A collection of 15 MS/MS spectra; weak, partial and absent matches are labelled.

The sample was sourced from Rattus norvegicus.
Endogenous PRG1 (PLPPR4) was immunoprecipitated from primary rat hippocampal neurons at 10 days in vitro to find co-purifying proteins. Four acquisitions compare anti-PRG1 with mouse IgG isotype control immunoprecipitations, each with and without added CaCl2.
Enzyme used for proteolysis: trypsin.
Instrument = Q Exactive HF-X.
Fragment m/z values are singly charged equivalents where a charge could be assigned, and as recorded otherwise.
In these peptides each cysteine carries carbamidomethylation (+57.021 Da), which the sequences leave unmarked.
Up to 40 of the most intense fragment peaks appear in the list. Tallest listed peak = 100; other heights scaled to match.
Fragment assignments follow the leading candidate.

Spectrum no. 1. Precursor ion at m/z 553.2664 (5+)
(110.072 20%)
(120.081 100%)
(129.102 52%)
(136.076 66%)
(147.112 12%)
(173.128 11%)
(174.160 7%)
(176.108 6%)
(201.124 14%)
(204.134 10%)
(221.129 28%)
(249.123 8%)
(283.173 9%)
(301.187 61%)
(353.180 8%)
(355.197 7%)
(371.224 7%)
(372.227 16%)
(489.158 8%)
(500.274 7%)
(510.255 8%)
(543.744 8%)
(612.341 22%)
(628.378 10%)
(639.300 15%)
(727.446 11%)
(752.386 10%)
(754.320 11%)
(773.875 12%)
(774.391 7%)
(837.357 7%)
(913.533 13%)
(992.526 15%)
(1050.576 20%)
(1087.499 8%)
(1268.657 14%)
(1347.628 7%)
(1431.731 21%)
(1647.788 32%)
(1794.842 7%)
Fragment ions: 147.112 -> y1, 204.134 -> y2, 301.187 -> y3, 372.227 -> y4, 500.274 -> y5, 628.378 -> y6, 727.446 -> y7, 913.533 -> y8, 1050.576 -> y9, 1268.657 -> y11, 1431.731 -> y12, 773.875 -> y13^2, 1647.788 -> y14, 1794.842 -> y15, 201.124 -> b2, 129.102 -> y1-H2O, 355.197 -> y4-NH3, 173.128 -> a2, 221.129 -> internal-TF-CO, 249.123 -> internal-TF, 110.072 -> Imm-H, 120.081 -> Imm-F, 136.076 -> Imm-Y
Ranked matches: {"ISCKASGYTFTDYAM(ox)HWVKQAPGK": 0.99}
Backbone bonds with an ion: 15 of 23

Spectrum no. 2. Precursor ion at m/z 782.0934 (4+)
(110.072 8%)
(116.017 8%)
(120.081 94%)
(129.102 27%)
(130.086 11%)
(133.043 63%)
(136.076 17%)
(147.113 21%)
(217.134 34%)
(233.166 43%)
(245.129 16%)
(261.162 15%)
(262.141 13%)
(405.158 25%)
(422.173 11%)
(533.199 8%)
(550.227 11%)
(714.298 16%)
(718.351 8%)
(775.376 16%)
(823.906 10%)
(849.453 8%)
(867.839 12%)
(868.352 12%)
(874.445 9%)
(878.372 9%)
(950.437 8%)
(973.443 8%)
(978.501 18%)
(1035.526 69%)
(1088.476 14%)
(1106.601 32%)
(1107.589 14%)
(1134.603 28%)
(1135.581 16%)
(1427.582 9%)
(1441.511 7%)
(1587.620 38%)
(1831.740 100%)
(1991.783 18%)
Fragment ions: 147.113 -> y1, 262.141 -> y2, 422.173 -> y3, 550.227 -> y4, 878.372 -> y7, 1427.582 -> y12, 714.298 -> y12^2, 1587.620 -> y13, 867.839 -> y14^2, 1831.740 -> y15, 1991.783 -> y16, 261.162 -> b2, 849.453 -> b7, 978.501 -> b8, 1035.526 -> b9, 1134.603 -> b10, 129.102 -> y1-H2O, 130.086 -> y1-NH3, 533.199 -> y4-NH3, 233.166 -> a2, 1106.601 -> a10, 217.134 -> internal-PF-CO, 245.129 -> internal-PF, 405.158 -> internal-CPF, 120.081 -> Imm-F, 133.043 -> Imm-C(cam), 136.076 -> Imm-Y
Ranked matches: {"FLADRFVEGVCPFCGYEEARGDQCDK": 0.99}
Backbone bonds with an ion: 14 of 25

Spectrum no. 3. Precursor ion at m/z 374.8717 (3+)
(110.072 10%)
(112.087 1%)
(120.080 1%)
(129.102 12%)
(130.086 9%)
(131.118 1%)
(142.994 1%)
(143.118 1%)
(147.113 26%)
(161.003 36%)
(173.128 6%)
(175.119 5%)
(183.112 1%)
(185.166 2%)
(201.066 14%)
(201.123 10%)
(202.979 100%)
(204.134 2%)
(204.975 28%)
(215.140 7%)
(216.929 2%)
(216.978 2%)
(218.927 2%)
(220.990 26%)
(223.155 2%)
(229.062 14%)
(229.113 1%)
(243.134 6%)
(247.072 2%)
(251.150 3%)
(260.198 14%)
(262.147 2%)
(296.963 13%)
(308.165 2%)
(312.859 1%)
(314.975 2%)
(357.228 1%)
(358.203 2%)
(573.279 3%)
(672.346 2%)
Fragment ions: 175.119 -> y1, 262.147 -> y2, 573.279 -> y5, 672.346 -> y6, 308.165 -> y8^3, 201.123 -> b2, 183.112 -> b2-H2O, 173.128 -> a2, 110.072 -> Imm-H, 112.087 -> Imm-R-NH3
Ranked matches: {"SLHLVSSHSR": 0.90}
Backbone bonds with an ion: 5 of 9

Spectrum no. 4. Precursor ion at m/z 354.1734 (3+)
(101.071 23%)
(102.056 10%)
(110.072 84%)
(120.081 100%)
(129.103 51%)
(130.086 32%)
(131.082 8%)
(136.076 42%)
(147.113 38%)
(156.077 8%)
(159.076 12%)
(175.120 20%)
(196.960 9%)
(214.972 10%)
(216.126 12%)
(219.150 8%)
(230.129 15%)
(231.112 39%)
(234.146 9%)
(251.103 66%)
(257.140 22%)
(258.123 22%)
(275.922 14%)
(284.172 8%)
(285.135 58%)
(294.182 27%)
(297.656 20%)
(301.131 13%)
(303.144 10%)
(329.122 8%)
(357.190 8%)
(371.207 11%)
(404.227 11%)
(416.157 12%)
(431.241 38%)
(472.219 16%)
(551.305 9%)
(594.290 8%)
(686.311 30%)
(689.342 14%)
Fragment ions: 147.113 -> y1, 234.146 -> y2, 371.207 -> y3, 686.311 -> y6, 129.103 -> y1-H2O, 130.086 -> y1-NH3, 258.123 -> b2-H2O, 357.190 -> b3-H2O, 472.219 -> b4-H2O, 101.071 -> a1, 102.056 -> Imm-E, 110.072 -> Imm-H, 120.081 -> Imm-F
Ranked matches: {"QFVDAEHSK": 0.99}
Backbone bonds with an ion: 4 of 8

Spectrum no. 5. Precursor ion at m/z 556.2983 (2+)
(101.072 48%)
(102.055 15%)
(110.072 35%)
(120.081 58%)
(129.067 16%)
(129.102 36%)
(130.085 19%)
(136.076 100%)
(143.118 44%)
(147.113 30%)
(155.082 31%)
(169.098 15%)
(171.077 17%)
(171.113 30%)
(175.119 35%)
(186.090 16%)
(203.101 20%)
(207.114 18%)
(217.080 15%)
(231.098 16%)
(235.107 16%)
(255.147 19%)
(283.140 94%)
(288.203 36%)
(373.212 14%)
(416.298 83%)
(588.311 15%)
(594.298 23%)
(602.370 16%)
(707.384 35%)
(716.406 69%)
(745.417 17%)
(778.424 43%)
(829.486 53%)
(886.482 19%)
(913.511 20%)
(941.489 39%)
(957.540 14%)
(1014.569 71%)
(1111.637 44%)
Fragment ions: 175.119 -> y1, 594.298 -> y4, 707.384 -> y5, 778.424 -> y6, 941.489 -> y7, 171.113 -> b2, 143.118 -> a2, 101.072 -> Imm-Q, 136.076 -> Imm-Y
Ranked matches: {"AVYALYQQR": 0.99}
Backbone bonds with an ion: 5 of 8

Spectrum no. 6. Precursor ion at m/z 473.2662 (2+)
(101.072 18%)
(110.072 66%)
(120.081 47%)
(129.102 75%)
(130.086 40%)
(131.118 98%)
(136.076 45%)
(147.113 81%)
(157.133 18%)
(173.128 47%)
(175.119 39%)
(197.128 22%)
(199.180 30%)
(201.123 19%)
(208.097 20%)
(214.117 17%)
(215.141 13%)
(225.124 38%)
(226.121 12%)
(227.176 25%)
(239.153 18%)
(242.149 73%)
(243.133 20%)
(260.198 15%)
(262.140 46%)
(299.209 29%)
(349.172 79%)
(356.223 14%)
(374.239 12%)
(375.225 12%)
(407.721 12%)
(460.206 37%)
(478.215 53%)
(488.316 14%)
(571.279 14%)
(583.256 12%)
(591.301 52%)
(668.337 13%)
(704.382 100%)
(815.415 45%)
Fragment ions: 147.113 -> y1, 262.140 -> y2, 349.172 -> y3, 478.215 -> y4, 591.301 -> y5, 704.382 -> y6, 242.149 -> b2, 129.102 -> y1-H2O, 130.086 -> y1-NH3, 460.206 -> y4-H2O, 815.415 -> y7-NH3, 407.721 -> y7-H2O^2, 225.124 -> b2-NH3, 199.180 -> internal-LL-CO, 215.141 -> internal-LE-CO, 227.176 -> internal-LL, 243.133 -> internal-LE, 101.072 -> Imm-Q
Ranked matches: {"LQLLESDK": 0.99}
Backbone bonds with an ion: 6 of 7

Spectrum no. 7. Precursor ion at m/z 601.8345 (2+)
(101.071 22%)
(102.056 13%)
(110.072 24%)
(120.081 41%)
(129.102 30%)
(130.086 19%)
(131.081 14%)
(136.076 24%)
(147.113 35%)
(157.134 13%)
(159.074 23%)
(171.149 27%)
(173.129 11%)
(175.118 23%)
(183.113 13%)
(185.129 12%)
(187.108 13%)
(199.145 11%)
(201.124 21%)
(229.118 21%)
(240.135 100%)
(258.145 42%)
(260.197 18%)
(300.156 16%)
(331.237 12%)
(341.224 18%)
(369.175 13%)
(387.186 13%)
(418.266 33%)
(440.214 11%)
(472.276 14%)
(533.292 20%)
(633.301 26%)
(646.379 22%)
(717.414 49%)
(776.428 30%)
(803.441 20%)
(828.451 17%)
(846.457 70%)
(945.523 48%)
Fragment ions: 147.113 -> y1, 260.197 -> y2, 331.237 -> y3, 418.266 -> y4, 533.292 -> y5, 646.379 -> y6, 717.414 -> y7, 846.457 -> y8, 945.523 -> y9, 159.074 -> b2, 258.145 -> b3, 129.102 -> y1-H2O, 130.086 -> y1-NH3, 828.451 -> y8-H2O, 240.135 -> b3-H2O, 131.081 -> a2, 157.134 -> internal-AL-CO, 171.149 -> internal-VV-CO, 185.129 -> internal-AL, 187.108 -> internal-SV, 199.145 -> internal-VV, 201.124 -> internal-VE-CO, 229.118 -> internal-VE, 300.156 -> internal-VEA, 387.186 -> internal-ALDS, 102.056 -> Imm-E
Ranked matches: {"ASVVEALDSALK": 0.99}
Backbone bonds with an ion: 10 of 11

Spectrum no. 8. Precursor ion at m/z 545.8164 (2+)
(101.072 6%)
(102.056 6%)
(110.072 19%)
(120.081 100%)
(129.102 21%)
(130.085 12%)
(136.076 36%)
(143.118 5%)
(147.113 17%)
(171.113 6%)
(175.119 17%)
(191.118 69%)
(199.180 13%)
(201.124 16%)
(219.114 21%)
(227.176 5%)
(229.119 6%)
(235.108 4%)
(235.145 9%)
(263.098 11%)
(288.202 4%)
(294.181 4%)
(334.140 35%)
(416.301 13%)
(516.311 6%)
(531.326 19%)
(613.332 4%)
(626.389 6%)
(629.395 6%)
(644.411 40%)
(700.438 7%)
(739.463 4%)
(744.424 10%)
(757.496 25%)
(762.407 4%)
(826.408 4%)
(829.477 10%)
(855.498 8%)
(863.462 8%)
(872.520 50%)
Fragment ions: 147.113 -> y1, 416.301 -> y3, 531.326 -> y4, 644.411 -> y5, 757.496 -> y6, 872.520 -> y7, 219.114 -> b2, 334.140 -> b3, 129.102 -> y1-H2O, 130.085 -> y1-NH3, 855.498 -> y7-NH3, 191.118 -> a2, 199.180 -> internal-II-CO, 201.124 -> internal-DI-CO, 227.176 -> internal-II, 229.119 -> internal-DI, 120.081 -> Imm-F
Ranked matches: {"AFDIIDRLK": 0.99}
Backbone bonds with an ion: 6 of 8

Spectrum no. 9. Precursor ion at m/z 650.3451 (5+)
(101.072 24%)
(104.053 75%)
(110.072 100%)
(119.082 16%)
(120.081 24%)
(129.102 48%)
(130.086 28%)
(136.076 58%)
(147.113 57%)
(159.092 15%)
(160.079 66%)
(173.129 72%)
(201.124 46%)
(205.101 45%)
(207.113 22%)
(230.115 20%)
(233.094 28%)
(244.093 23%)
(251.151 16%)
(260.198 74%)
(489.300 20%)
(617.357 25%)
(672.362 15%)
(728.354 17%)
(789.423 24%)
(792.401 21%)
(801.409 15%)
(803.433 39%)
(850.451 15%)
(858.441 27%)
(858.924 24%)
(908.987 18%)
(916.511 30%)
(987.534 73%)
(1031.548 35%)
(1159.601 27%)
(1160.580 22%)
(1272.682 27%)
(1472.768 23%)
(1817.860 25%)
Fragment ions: 147.113 -> y1, 260.198 -> y2, 617.357 -> y5, 789.423 -> y7, 987.534 -> y9, 201.124 -> b2, 858.441 -> b8, 129.102 -> y1-H2O, 130.086 -> y1-NH3, 728.354 -> b7-NH3, 173.129 -> a2, 230.115 -> internal-TQ, 251.151 -> internal-HI, 101.072 -> Imm-Q, 104.053 -> Imm-M, 110.072 -> Imm-H
Ranked matches: {"LSLTQSDISHIGSMRVEGIVHPTTAEIDLK": 0.60, "none of these": 0.40}

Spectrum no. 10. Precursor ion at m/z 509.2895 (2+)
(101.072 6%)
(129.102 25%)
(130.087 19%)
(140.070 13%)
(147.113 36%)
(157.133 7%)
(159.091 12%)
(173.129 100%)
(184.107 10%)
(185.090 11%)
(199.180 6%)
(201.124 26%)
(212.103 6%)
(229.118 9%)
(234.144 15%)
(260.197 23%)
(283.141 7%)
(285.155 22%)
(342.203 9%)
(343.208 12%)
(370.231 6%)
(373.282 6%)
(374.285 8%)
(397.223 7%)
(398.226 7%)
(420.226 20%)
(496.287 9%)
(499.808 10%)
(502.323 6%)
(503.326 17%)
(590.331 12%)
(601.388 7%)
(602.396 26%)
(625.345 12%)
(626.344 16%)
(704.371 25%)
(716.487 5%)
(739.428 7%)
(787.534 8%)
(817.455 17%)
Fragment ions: 147.113 -> y1, 234.144 -> y2, 420.226 -> y3, 590.331 -> y5, 704.371 -> y6, 817.455 -> y7, 201.124 -> b2, 129.102 -> y1-H2O, 130.087 -> y1-NH3, 173.129 -> a2, 285.155 -> internal-ING, 159.091 -> Imm-W
Ranked matches: {"SLINGLWSK": 0.99}
Backbone bonds with an ion: 6 of 8

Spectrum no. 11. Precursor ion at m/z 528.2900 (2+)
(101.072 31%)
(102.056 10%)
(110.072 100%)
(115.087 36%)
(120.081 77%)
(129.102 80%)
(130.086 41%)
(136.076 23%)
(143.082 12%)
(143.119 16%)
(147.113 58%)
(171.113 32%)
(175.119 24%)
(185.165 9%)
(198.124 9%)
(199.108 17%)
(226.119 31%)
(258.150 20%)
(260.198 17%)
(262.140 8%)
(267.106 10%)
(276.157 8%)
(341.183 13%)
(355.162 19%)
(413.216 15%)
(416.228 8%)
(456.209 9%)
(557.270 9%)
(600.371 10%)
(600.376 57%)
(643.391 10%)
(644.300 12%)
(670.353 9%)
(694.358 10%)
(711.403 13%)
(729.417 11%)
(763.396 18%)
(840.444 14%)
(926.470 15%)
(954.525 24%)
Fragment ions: 147.113 -> y1, 260.198 -> y2, 600.371 -> y6, 729.417 -> y7, 954.525 -> y9, 199.108 -> b2, 456.209 -> b4, 129.102 -> y1-H2O, 130.086 -> y1-NH3, 711.403 -> y7-H2O, 840.444 -> y8-NH3, 171.113 -> a2, 341.183 -> internal-PGSV, 355.162 -> internal-PQE, 101.072 -> Imm-Q, 102.056 -> Imm-E
Ranked matches: {"TPQEPGSVLK": 0.99}
Backbone bonds with an ion: 6 of 9

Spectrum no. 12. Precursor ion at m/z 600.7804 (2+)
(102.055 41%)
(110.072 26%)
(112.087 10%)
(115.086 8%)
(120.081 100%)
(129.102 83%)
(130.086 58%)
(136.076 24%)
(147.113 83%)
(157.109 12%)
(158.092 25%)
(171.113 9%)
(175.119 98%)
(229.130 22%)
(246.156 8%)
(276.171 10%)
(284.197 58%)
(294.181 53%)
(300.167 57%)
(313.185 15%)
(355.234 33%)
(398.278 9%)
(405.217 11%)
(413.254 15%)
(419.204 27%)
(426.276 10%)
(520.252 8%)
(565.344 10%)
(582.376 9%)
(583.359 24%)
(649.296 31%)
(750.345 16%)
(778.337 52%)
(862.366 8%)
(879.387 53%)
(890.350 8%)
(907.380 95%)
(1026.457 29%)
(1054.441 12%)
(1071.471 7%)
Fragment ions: 147.113 -> y1, 294.181 -> y2, 419.204 -> b3, 520.252 -> b4, 649.296 -> b5, 778.337 -> b6, 907.380 -> b7, 1054.441 -> b8, 129.102 -> y1-H2O, 130.086 -> y1-NH3, 276.171 -> y2-H2O, 405.217 -> y3-H2O, 890.350 -> b7-NH3, 750.345 -> a6, 879.387 -> a7, 1026.457 -> a8, 102.055 -> Imm-E, 112.087 -> Imm-R-NH3, 120.081 -> Imm-F
Ranked matches: {"RFDTEEEFK": 0.99}
Backbone bonds with an ion: 6 of 8

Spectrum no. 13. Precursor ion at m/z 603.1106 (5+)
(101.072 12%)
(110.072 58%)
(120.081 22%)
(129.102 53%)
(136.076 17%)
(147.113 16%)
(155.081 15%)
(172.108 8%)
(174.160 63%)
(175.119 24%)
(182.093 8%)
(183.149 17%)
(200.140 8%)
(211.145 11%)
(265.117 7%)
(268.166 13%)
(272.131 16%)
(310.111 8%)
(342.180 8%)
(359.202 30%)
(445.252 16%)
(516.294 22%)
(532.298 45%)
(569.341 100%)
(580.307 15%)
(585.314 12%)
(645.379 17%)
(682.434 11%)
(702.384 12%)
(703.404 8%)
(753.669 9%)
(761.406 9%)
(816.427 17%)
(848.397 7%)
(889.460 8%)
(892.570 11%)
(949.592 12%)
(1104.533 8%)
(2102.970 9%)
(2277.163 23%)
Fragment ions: 175.119 -> y1, 359.202 -> y3, 569.341 -> y5, 682.434 -> y6, 892.570 -> y8, 949.592 -> y9, 2277.163 -> y21, 342.180 -> y3-NH3, 182.093 -> b2-H2O, 580.307 -> b6-H2O, 2102.970 -> b20-NH3, 101.072 -> a1, 172.108 -> a2, 155.081 -> internal-GP, 183.149 -> internal-PL-CO, 211.145 -> internal-PL, 268.166 -> internal-GPL, 110.072 -> Imm-H, 120.081 -> Imm-F, 136.076 -> Imm-Y
Ranked matches: {"QAILGDHPSSFRHDGYGSHGPLLPLPSR": 0.90}
Backbone bonds with an ion: 7 of 27

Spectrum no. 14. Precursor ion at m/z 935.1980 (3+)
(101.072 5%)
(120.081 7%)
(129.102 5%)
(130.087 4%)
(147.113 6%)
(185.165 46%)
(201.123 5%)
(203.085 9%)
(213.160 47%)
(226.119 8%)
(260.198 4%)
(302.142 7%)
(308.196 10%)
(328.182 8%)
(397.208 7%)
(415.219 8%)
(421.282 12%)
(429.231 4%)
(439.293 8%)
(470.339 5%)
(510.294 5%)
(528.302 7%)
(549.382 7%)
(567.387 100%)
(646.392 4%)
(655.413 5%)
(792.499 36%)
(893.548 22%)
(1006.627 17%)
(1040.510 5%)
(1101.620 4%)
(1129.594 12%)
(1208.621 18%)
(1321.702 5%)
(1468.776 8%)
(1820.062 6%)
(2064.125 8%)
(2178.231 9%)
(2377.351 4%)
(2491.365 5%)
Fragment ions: 147.113 -> y1, 260.198 -> y2, 470.339 -> y4, 567.387 -> y5, 792.499 -> y7, 893.548 -> y8, 1006.627 -> y9, 1820.062 -> y16, 2064.125 -> y18, 2377.351 -> y21, 213.160 -> b2, 129.102 -> y1-H2O, 130.087 -> y1-NH3, 185.165 -> a2, 201.123 -> internal-SL, 226.119 -> internal-PQ, 308.196 -> internal-PPL, 415.219 -> internal-LVDS, 421.282 -> internal-PPLL, 646.392 -> internal-PQPPLL, 101.072 -> Imm-Q
Ranked matches: {"VLVDSLLEDDRTLQSLLTPQPPLLK": 0.90}
Backbone bonds with an ion: 11 of 24

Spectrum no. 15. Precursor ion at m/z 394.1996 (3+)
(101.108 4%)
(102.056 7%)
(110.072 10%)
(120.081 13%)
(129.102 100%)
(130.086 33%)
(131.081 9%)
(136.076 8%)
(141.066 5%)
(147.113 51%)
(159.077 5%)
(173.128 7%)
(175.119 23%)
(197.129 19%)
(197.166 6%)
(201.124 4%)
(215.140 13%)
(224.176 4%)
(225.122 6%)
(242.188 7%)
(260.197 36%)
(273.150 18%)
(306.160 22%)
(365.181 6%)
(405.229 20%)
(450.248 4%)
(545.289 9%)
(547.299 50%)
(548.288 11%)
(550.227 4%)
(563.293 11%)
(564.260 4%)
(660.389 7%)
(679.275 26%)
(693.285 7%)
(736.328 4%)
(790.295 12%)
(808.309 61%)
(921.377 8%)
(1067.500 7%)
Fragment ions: 147.113 -> y1, 260.197 -> y2, 1067.500 -> y8, 921.377 -> b7, 129.102 -> y1-H2O, 130.086 -> y1-NH3, 242.188 -> y2-H2O, 225.122 -> b2-H2O, 215.140 -> a2, 550.227 -> internal-RYDD, 101.108 -> Imm-K, 102.056 -> Imm-E, 136.076 -> Imm-Y
Ranked matches: {"LEERYDDLK": 0.90}
Backbone bonds with an ion: 3 of 8